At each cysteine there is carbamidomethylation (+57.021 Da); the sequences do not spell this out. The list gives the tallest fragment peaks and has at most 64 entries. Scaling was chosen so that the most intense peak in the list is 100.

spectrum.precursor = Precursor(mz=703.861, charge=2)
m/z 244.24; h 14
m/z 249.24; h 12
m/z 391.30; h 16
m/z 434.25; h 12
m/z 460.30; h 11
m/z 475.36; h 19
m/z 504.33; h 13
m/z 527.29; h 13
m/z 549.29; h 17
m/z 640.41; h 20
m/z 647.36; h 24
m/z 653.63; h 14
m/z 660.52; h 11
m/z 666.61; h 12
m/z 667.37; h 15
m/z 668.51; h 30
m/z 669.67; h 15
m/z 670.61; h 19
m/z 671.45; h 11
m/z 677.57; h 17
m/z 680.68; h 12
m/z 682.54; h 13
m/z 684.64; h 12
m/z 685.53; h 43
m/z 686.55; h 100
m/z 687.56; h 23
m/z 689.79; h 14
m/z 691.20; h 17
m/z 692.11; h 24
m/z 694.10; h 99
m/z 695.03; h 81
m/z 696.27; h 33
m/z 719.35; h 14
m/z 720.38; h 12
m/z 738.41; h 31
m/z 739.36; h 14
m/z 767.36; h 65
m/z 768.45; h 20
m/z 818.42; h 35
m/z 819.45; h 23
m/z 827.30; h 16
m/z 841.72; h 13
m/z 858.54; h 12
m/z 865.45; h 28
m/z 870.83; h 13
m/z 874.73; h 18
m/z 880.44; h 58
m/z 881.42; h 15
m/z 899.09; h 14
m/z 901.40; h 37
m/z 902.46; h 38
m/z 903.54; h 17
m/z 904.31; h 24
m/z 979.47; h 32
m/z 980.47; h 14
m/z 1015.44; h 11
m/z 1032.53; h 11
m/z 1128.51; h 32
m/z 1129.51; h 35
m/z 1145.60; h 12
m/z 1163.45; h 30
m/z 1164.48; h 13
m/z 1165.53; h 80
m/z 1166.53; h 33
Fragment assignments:
* 434.25 = y4
* 549.29 = y5
* 696.27 = y6
* 767.36 = y7
* 880.44 = y8
* 979.47 = y9
* 1165.53 = y11
* 647.36 = y12^2+
* 527.29 = b5
* 640.41 = b6
* 858.54 = b8
* 768.45 = y7 isotope
* 881.42 = y8 isotope
* 980.47 = y9 isotope
* 1166.53 = y11 isotope
Sequences that fit:
- IQGEVLAFDEGTK (confidence 99%)
Molecular formula: C62H99N15O22; Cleavages seen: 8 of 12; Source protein: AD domain-containing protein (A0A8W8MDF9); Location: 29-41; Species: Magallana gigas; Observed mass: 1405.707 Da; Residues whose order the peaks leave open: G3-E4, E10-K13

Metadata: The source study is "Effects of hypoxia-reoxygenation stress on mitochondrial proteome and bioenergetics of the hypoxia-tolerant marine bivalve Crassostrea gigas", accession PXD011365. Sample from Magallana gigas. The sample was digested using trypsin. Fragment m/z values are accurate only to about 0.5.